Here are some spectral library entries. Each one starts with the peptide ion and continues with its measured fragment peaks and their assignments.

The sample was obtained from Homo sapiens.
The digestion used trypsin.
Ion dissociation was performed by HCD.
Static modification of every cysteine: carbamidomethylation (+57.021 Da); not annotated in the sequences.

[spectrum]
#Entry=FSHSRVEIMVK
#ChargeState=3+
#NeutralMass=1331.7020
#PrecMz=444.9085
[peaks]
mz[110.072] = 92 "imm. H"
mz[120.081] = 539 "imm. F"
mz[129.102] = 386 "y1-18"
mz[130.086] = 244 "y1-17"
mz[147.113] = 207 "y1"
mz[149.045] = 147
mz[162.091] = 102
mz[167.055] = 53
mz[171.149] = 104
mz[173.128] = 43
mz[175.119] = 80
mz[207.113] = 128 "a2"
mz[216.098] = 26
mz[225.043] = 49
mz[225.098] = 43
mz[228.170] = 28 "y2-18"
mz[235.107] = 48 "b2"
mz[246.181] = 97 "y2"
mz[305.158] = 39
mz[324.986] = 85
mz[335.207] = 43
mz[336.146] = 27
mz[341.018] = 360
mz[342.997] = 58
mz[347.704] = 34
mz[359.028] = 999
mz[361.700] = 42
mz[366.873] = 62 "y9^3+"
mz[367.208] = 66 "y9^3+ iso1"
mz[385.255] = 57
mz[396.218] = 37
mz[405.217] = 45
mz[422.208] = 85 "b7^2+"
mz[427.220] = 61
mz[429.088] = 47
mz[470.736] = 32
mz[478.752] = 62 "b8^2+"
mz[481.278] = 83 "y8^2+"
mz[490.306] = 30 "y4"
mz[516.298] = 55
mz[519.269] = 34
mz[549.808] = 69 "y9^2+"
mz[561.306] = 30
mz[577.337] = 46
mz[585.332] = 30
mz[590.310] = 27
mz[593.326] = 49 "y10^2+"
mz[593.825] = 60 "y10^2+ iso1"
mz[609.311] = 49
mz[692.360] = 148
mz[696.343] = 56
mz[716.374] = 42
mz[722.394] = 64
mz[731.383] = 61
mz[791.426] = 29
mz[809.431] = 55
mz[815.445] = 26
mz[843.411] = 81 "b7"
mz[853.435] = 92
mz[940.467] = 101
mz[956.497] = 62 "b8"
mz[1011.541] = 27
mz[1087.539] = 39 "b9"
mz[1088.521] = 36
Assignment confidence: 99%

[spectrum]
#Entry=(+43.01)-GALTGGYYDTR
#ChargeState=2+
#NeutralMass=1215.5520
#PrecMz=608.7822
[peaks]
mz[120.081] = 48
mz[129.102] = 98
mz[130.087] = 46
mz[133.086] = 68
mz[136.076] = 138 "imm. Y"
mz[144.077] = 37 "a2"
mz[147.113] = 99
mz[172.071] = 270 "b2"
mz[172.132] = 49
mz[175.119] = 119 "y1"
mz[179.081] = 88
mz[187.144] = 41 "int. LT-28"
mz[201.087] = 38
mz[201.123] = 52
mz[207.076] = 58
mz[211.107] = 38
mz[215.139] = 107 "int. LT"
mz[228.135] = 31
mz[240.097] = 42
mz[249.160] = 38
mz[257.161] = 172 "a3"
mz[258.108] = 42
mz[259.140] = 41 "y2-17"
mz[260.197] = 40
mz[276.166] = 503 "y2"
mz[285.155] = 247 "b3"
mz[294.180] = 48
mz[343.196] = 44 "int. ALTG"
mz[368.192] = 54 "b4-18"
mz[386.204] = 107 "b4"
mz[391.195] = 48 "y3"
mz[425.215] = 51 "b5-18"
mz[500.250] = 33 "b6"
mz[514.242] = 44 "y9-18^2+"
mz[554.257] = 92 "y4"
mz[577.318] = 36
mz[578.278] = 33
mz[586.298] = 59
mz[587.275] = 82
mz[591.261] = 38
mz[600.271] = 45 "prec-17^2+"
mz[613.366] = 33
mz[631.306] = 33
mz[676.392] = 48
mz[692.379] = 48
mz[701.325] = 35
mz[717.319] = 93 "y5"
mz[746.338] = 37
mz[756.423] = 32
mz[774.340] = 240 "y6"
mz[791.451] = 60
mz[798.378] = 187
mz[817.377] = 32
mz[831.361] = 832 "y7"
mz[862.492] = 102
mz[880.369] = 58
mz[897.388] = 104
mz[905.480] = 38
mz[913.401] = 32
mz[914.400] = 71 "y8-18"
mz[932.407] = 999 "y8"
mz[942.386] = 68
mz[1010.466] = 59
mz[1045.492] = 46 "y9"
Assignment confidence: 99%